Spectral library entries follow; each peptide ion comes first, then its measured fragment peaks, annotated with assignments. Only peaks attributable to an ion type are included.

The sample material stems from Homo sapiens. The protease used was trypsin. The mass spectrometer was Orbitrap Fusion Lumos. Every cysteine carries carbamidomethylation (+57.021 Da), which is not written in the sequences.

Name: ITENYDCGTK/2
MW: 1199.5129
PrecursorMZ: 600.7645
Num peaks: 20
129.103 37 y1-18
130.087 14 y1-17
136.077 22 immonium Y
147.114 20 y1
187.146 57 a2
197.130 14 b2-18
203.105 37 int TE-28
215.141 41 b2
231.100 24 int TE
248.163 8 y2
326.173 6 b3-18
465.217 25 y4
544.227 9 y9^2
580.245 27 y5
743.312 20 y6
857.355 55 y7
968.383 13 y8-18
986.399 100 y8
1070.427 7 y9-17
1087.447 73 y9
Confidence: confident